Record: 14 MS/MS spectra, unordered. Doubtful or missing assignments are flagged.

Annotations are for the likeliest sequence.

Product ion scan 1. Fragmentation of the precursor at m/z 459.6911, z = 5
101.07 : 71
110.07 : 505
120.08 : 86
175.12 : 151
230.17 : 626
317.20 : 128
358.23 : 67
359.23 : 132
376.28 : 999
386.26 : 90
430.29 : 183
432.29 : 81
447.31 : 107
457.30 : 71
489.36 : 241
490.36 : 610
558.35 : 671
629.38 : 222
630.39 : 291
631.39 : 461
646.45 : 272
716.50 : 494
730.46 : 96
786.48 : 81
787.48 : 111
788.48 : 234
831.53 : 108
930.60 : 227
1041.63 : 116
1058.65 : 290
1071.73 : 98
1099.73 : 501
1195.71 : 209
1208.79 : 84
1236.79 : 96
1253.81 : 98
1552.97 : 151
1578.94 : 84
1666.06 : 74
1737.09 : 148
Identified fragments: [(175.12, "y1"), (716.50, "y4"), (831.53, "y5"), (930.60, "y6"), (1058.65, "y7"), (1195.71, "y8"), (1552.97, "y9"), (1666.06, "y10"), (1737.09, "y11"), (317.20, "b1"), (430.29, "b2"), (558.35, "b3"), (629.38, "b4"), (1099.73, "b6"), (1236.79, "b7"), (1578.94, "b10"), (1041.63, "y7-NH3"), (1071.73, "a6"), (1208.79, "a7"), (101.07, "imm(Q)"), (110.07, "imm(H)"), (230.17, "whole tag")]
Best candidate: [TMT6plex]-SLQALK[TMT6plex]HQVDLAK[TMT6plex]R 99%
Modifications: a TMT 6/10/11-plex tag on the N-terminus, a TMT 6/10/11-plex tag on K6 and a TMT 6/10/11-plex tag on K13
Error: -0.5 ppm
Intensity explained: 56%
Bonds covered: 11 of 13
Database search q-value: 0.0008
From protein: Dystonin (DST, Q03001)
Location: 5110-5123

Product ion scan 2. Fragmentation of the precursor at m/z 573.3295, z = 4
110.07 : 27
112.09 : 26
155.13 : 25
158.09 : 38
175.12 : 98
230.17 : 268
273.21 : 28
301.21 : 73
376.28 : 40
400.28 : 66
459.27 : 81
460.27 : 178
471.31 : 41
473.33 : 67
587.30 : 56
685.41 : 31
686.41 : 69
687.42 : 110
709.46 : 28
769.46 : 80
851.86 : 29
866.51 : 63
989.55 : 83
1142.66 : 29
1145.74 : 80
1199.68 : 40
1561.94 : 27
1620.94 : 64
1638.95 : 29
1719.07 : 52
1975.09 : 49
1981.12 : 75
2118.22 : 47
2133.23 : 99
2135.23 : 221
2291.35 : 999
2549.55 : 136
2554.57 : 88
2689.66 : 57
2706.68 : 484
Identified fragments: [(175.12, "y1"), (769.46, "y7"), (866.51, "y8"), (587.30, "b3"), (1142.66, "b6"), (1199.68, "b7"), (158.09, "y1-NH3"), (112.09, "imm(R-NH3)"), (230.17, "whole tag")]
Best candidate: [TMT6plex]-QNDTPK[TMT6plex]GPQPPTVSPIR 90%
Modifications: a TMT 6/10/11-plex tag on the N-terminus and a TMT 6/10/11-plex tag on K6
Error: +1.8 ppm
Intensity explained: 17%
Bonds covered: 6 of 16
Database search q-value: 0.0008
From protein: 28S rRNA (cytosine(4447)-C(5))-methyltransferase (NOP2, P46087)
Location: 773-789

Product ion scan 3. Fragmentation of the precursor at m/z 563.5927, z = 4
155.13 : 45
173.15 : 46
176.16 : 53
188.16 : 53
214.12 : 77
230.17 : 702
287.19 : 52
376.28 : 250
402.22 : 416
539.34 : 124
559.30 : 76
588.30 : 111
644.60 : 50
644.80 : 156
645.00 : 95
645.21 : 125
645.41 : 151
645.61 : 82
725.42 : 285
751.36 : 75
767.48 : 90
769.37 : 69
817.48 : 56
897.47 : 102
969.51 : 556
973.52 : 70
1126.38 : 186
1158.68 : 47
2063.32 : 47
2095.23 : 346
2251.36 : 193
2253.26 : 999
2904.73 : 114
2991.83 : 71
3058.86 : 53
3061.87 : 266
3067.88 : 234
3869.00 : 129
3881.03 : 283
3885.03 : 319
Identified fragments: [(376.28, "y1"), (817.48, "b3"), (2251.36, "precursor"), (230.17, "whole tag")]
Best candidate: [TMT6plex]-DK[TMT6plex]DTGEMVALK[TMT6plex]K[TMT6plex] 60%

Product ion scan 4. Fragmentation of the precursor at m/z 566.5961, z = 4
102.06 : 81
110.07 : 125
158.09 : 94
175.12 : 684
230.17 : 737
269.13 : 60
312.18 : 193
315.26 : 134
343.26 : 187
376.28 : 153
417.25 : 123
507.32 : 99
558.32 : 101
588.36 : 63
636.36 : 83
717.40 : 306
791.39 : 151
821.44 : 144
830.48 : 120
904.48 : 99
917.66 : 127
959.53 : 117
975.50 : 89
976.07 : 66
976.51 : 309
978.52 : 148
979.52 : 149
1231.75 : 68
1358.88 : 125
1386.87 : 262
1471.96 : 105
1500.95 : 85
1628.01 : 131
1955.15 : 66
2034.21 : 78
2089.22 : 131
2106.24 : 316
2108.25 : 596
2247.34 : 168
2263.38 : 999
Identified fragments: [(376.28, "y1"), (507.32, "y2"), (636.36, "y3"), (1386.87, "b6"), (1628.01, "b8"), (1358.88, "a6"), (2263.38, "precursor"), (102.06, "imm(E)"), (230.17, "whole tag")]
Best candidate: [TMT6plex]-NEK[TMT6plex]K[TMT6plex]AQIQEMK[TMT6plex] 90%
Modifications: a TMT 6/10/11-plex tag on the N-terminus, a TMT 6/10/11-plex tag on K3, a TMT 6/10/11-plex tag on K4 and a TMT 6/10/11-plex tag on K11
Error: +0.5 ppm
Intensity explained: 34%
Bonds covered: 4 of 10
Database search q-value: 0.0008
From protein: Coiled-coil domain-containing protein 25 (CCDC25, Q86WR0)
Location: 157-167

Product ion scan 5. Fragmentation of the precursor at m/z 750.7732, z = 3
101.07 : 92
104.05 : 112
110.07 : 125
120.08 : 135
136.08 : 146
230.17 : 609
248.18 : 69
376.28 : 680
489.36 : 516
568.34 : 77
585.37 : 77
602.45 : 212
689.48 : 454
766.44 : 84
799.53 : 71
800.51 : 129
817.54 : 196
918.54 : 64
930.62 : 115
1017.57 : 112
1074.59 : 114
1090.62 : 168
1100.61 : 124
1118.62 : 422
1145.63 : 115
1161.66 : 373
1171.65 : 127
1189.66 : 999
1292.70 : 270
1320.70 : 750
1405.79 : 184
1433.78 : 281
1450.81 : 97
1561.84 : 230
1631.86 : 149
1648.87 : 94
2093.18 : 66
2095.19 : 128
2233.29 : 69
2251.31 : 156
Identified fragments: [(376.28, "y1"), (489.36, "y2"), (602.45, "y3"), (689.48, "y4"), (817.54, "y5"), (930.62, "y6"), (585.37, "b3"), (1017.57, "b7"), (1118.62, "b8"), (1189.66, "b9"), (1320.70, "b10"), (1433.78, "b11"), (1561.84, "b12"), (1648.87, "b13"), (799.53, "y5-H2O"), (800.51, "y5-NH3"), (568.34, "b3-NH3"), (766.44, "b5-NH3"), (1100.61, "b8-H2O"), (1171.65, "b9-H2O"), (1090.62, "a8"), (1161.66, "a9"), (1292.70, "a10"), (1405.79, "a11"), (101.07, "imm(Q)"), (104.05, "imm(M)"), (136.08, "imm(Y)"), (230.17, "whole tag")]
Best candidate: [TMT6plex]-QARPTYATAMLQSLLK[TMT6plex] 99%
Modifications: a TMT 6/10/11-plex tag on the N-terminus and a TMT 6/10/11-plex tag on K16
Error: +0.3 ppm
Intensity explained: 86%
Bonds covered: 10 of 15
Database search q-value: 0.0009
From protein: Unconventional myosin-VI (MYO6, Q9UM54)
Location: 1279-1294

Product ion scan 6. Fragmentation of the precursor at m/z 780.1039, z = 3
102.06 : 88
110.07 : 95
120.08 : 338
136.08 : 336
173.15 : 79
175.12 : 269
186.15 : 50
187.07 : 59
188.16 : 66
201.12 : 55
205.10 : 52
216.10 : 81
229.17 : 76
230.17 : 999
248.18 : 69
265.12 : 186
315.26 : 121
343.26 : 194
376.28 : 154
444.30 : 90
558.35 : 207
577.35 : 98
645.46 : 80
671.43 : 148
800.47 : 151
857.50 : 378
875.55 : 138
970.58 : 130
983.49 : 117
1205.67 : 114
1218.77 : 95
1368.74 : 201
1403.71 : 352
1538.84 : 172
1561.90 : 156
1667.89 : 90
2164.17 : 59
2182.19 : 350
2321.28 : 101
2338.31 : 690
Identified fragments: [(175.12, "y1"), (645.46, "y3"), (875.55, "y5"), (1205.67, "y8"), (1368.74, "y9"), (1538.84, "y11"), (1667.89, "y12"), (343.26, "b1"), (444.30, "b2"), (558.35, "b3"), (671.43, "b4"), (800.47, "b5"), (857.50, "b6"), (970.58, "b7"), (315.26, "a1"), (2338.31, "precursor"), (102.06, "imm(E)"), (136.08, "imm(Y)"), (230.17, "whole tag")]
Best candidate: [TMT6plex]-LTNLEGIYNSETEK[TMT6plex]LR 99%
Modifications: a TMT 6/10/11-plex tag on the N-terminus and a TMT 6/10/11-plex tag on K14
Error: -2.0 ppm
Intensity explained: 63%
Bonds covered: 11 of 15
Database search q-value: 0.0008
From protein: Unconventional myosin-Va (MYO5A, Q9Y4I1)
Location: 950-965

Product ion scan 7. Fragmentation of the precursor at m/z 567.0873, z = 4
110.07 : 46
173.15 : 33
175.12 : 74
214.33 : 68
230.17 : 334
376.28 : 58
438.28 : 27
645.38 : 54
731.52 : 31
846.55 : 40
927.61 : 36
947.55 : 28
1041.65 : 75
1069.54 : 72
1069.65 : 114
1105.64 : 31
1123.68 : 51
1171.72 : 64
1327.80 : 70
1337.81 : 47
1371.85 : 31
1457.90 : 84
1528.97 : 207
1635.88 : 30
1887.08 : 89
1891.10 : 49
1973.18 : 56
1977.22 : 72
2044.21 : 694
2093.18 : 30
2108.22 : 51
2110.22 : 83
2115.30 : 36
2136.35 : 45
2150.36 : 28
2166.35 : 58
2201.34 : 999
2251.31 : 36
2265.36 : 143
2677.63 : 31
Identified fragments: [(376.28, "y1"), (1457.90, "b7"), (645.38, "y4-CH4SO"), (1327.80, "y8-CH4SO"), (230.17, "whole tag")]
Best candidate: [TMT6plex]-K[TMT6plex]ASEPK[TMT6plex]EVM[Oxidation]GEK[TMT6plex] 60%

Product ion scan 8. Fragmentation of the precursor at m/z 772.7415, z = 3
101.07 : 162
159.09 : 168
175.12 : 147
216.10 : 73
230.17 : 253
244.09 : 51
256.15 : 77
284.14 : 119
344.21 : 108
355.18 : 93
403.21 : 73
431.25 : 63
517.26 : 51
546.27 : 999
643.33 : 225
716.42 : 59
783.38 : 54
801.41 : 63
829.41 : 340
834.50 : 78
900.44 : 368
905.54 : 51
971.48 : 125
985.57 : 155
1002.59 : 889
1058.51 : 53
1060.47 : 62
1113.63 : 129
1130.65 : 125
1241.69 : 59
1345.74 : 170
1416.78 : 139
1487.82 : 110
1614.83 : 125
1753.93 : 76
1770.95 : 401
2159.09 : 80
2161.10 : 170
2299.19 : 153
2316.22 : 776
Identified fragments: [(175.12, "y1"), (834.50, "y6"), (905.54, "y7"), (1002.59, "y8"), (1130.65, "y9"), (1345.74, "y11"), (1416.78, "y12"), (1487.82, "y13"), (1770.95, "y15"), (344.21, "b1"), (431.25, "b2"), (546.27, "b3"), (643.33, "b4"), (829.41, "b5"), (900.44, "b6"), (971.48, "b7"), (1058.51, "b8"), (985.57, "y8-NH3"), (1113.63, "y9-NH3"), (1241.69, "y10-NH3"), (1753.93, "y15-NH3"), (801.41, "a5"), (2316.22, "precursor"), (216.10, "int SQ"), (256.15, "int PW-CO"), (284.14, "int PW"), (355.18, "int PWA"), (101.07, "imm(Q)"), (159.09, "imm(W)"), (230.17, "whole tag")]
Best candidate: [TMT6plex]-NSDPWAASQQPASSAGK[TMT6plex]R 99%
Modifications: a TMT 6/10/11-plex tag on the N-terminus and a TMT 6/10/11-plex tag on K17
Error: +0.1 ppm
Intensity explained: 88%
Bonds covered: 13 of 17
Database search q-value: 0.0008
From protein: Epsin-2 (EPN2, O95208)
Location: 407-424

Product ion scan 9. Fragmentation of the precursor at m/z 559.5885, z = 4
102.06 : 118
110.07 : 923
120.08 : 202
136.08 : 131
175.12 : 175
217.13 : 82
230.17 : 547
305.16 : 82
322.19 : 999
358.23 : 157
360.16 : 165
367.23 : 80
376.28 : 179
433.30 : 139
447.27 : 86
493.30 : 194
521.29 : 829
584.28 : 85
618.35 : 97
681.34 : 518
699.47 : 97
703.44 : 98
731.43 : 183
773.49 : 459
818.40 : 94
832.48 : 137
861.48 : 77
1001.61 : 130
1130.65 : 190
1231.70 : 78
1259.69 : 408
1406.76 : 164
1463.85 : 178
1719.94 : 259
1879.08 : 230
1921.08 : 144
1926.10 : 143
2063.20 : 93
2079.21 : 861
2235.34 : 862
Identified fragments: [(376.28, "y1"), (773.49, "b3"), (1001.61, "b5"), (1130.65, "b6"), (1259.69, "b7"), (1406.76, "b8"), (699.47, "y4-NH3"), (1231.70, "a7"), (2235.34, "precursor"), (102.06, "imm(E)"), (120.08, "imm(F)"), (230.17, "whole tag")]
Best candidate: [TMT6plex]-K[TMT6plex]ADVEEEFLALRK[TMT6plex] 99%
Modifications: a TMT 6/10/11-plex tag on the N-terminus, a TMT 6/10/11-plex tag on K1 and a TMT 6/10/11-plex tag on K13
Error: +0.3 ppm
Intensity explained: 32%
Bonds covered: 6 of 12
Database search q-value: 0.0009
From protein: Proliferation marker protein Ki-67 (MKI67, P46013)

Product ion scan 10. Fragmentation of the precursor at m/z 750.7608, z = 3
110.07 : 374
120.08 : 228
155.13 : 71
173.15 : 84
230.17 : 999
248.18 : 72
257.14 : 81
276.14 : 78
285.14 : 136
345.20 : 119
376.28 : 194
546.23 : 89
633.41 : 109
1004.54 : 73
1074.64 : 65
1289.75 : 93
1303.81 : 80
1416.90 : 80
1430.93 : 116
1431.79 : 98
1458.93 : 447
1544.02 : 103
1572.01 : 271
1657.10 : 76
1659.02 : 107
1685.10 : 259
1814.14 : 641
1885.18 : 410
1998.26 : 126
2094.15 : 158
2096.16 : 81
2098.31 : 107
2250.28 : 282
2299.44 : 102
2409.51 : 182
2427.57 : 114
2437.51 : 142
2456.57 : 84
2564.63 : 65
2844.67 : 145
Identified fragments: [(376.28, "y1"), (633.41, "y4"), (345.20, "b1"), (1074.64, "b5"), (1431.79, "b8"), (2250.28, "precursor"), (230.17, "whole tag")]
Best candidate: [TMT6plex]-DLC[Carbamidomethyl]VK[TMT6plex]GWNWGTVK[TMT6plex] 90%
Modifications: a TMT 6/10/11-plex tag on the N-terminus, carbamidomethylation on C3, a TMT 6/10/11-plex tag on K5 and a TMT 6/10/11-plex tag on K13
Error: +0.3 ppm
Intensity explained: 26%
Bonds covered: 5 of 12
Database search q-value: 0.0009
From protein: FACT complex subunit SSRP1 (SSRP1, Q08945)
Location: 101-113

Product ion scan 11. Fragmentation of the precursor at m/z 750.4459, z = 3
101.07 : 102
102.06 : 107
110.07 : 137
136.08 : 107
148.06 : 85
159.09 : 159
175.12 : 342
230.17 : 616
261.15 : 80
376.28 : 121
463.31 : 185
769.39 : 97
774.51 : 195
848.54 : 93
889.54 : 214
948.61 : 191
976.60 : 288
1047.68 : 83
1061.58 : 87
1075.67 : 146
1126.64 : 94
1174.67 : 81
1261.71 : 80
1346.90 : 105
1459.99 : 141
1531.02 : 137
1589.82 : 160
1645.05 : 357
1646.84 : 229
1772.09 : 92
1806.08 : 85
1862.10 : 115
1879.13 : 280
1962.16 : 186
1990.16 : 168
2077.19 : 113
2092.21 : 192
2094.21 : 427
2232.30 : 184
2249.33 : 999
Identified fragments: [(175.12, "y1"), (774.51, "y4"), (889.54, "y5"), (1061.58, "y7"), (1174.67, "y8"), (848.54, "b3"), (976.60, "b4"), (1075.67, "b5"), (948.61, "a4"), (1047.68, "a5"), (2249.33, "precursor"), (101.07, "imm(Q)"), (102.06, "imm(E)"), (230.17, "whole tag")]
Best candidate: [TMT6plex]-K[TMT6plex]FNQVLGDDEK[TMT6plex]LR 99%
Modifications: a TMT 6/10/11-plex tag on the N-terminus, a TMT 6/10/11-plex tag on K1 and a TMT 6/10/11-plex tag on K11
Error: +0.5 ppm
Intensity explained: 46%
Bonds covered: 7 of 12
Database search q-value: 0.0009
From protein: Sister chromatid cohesion protein PDS5 homolog A (PDS5A, Q29RF7)
Location: 558-570

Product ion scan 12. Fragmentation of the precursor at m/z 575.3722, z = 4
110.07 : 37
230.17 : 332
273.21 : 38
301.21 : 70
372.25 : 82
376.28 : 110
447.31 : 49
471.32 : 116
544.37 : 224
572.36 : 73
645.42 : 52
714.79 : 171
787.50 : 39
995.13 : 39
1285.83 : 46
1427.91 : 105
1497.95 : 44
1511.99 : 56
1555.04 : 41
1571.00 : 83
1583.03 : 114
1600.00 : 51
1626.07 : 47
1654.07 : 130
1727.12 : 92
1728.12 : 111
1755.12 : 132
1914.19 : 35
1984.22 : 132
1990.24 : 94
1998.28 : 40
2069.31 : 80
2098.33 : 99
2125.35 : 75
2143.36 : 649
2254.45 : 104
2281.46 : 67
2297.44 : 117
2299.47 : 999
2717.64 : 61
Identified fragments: [(376.28, "y1"), (447.31, "y2"), (544.37, "y3"), (645.42, "y4"), (787.50, "y6"), (1727.12, "y11"), (1998.28, "y14"), (301.21, "b1"), (372.25, "b2"), (471.32, "b3"), (572.36, "b4"), (1511.99, "b9"), (1583.03, "b10"), (1654.07, "b11"), (1755.12, "b12"), (1555.04, "y9-H2O"), (273.21, "a1"), (1626.07, "a11"), (230.17, "whole tag"), (1728.12, "y11+i")]
Best candidate: [TMT6plex]-AAVTPGK[TMT6plex]K[TMT6plex]AAATPAK[TMT6plex] 99%
Modifications: a TMT 6/10/11-plex tag on the N-terminus, a TMT 6/10/11-plex tag on K7, a TMT 6/10/11-plex tag on K8 and a TMT 6/10/11-plex tag on K15
Error: -0.4 ppm
Intensity explained: 39%
Bonds covered: 10 of 14
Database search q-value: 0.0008
From protein: Nucleolin (NCL, P19338)
Location: 81-95

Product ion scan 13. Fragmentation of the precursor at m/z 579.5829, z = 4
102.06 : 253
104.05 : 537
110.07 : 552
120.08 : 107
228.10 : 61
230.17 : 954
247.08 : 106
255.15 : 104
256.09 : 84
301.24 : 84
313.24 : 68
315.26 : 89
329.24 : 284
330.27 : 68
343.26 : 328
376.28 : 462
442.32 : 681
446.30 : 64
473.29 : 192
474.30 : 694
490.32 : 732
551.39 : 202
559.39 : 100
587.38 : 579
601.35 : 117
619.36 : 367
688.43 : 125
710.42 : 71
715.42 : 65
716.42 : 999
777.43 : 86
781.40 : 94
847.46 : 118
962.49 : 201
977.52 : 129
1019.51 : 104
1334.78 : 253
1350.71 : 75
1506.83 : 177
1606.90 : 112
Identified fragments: [(781.40, "y6"), (977.52, "y8"), (1334.78, "y9"), (1506.83, "y11"), (329.24, "b1"), (442.32, "b2"), (710.42, "b4"), (255.15, "y2-NH3"), (301.24, "a1"), (551.39, "a3"), (104.05, "imm(M)"), (110.07, "imm(H)"), (120.08, "imm(F)"), (230.17, "whole tag")]
Best candidate: [TMT6plex]-VLHMVGDK[TMT6plex]PVFSFQPR 90%
Modifications: a TMT 6/10/11-plex tag on the N-terminus and a TMT 6/10/11-plex tag on K8
Error: -0.0 ppm
Intensity explained: 40%
Bonds covered: 7 of 15
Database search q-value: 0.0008
From protein: Serine--tRNA ligase, mitochondrial (SARS2, Q9NP81)
Location: 188-203

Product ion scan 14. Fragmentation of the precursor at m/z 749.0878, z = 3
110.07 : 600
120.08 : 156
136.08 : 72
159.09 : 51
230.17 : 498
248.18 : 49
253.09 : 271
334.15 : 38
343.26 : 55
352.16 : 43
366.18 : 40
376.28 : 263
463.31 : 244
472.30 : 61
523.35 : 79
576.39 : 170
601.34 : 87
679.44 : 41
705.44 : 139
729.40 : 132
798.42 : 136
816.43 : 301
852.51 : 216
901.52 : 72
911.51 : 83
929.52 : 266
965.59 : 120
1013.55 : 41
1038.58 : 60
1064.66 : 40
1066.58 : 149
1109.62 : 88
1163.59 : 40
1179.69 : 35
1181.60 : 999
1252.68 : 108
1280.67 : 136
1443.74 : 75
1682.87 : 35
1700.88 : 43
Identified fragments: [(376.28, "y1"), (463.31, "y2"), (576.39, "y3"), (705.44, "y4"), (852.51, "y5"), (965.59, "y6"), (1064.66, "y7"), (1179.69, "y8"), (343.26, "b1"), (472.30, "b2"), (601.34, "b3"), (729.40, "b4"), (816.43, "b5"), (929.52, "b6"), (1066.58, "b7"), (1181.60, "b8"), (1280.67, "b9"), (798.42, "b5-H2O"), (911.51, "b6-H2O"), (1163.59, "b8-H2O"), (901.52, "a6"), (1038.58, "a7"), (1252.68, "a9"), (253.09, "int HD"), (352.16, "int HDV"), (366.18, "int LHD"), (110.07, "imm(H)"), (120.08, "imm(F)"), (230.17, "whole tag")]
Best candidate: [TMT6plex]-IEEQSLHDVLFELSK[TMT6plex] 99%
Modifications: a TMT 6/10/11-plex tag on the N-terminus and a TMT 6/10/11-plex tag on K15
Error: +0.4 ppm
Intensity explained: 90%
Bonds covered: 14 of 14
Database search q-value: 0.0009
From protein: Phospholipid-transporting ATPase IH (ATP11A, P98196)
Location: 718-732

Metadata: Sample: Homo sapiens. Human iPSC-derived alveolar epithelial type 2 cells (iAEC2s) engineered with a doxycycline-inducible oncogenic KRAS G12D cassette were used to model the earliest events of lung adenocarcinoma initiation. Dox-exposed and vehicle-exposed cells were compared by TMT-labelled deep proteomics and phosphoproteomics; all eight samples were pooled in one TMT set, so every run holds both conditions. Protease used: trypsin. Acquisition was done on Q Exactive HF-X. These are deconvoluted peaks, so an ion of higher charge, the precursor included, can appear at its 1+ m/z.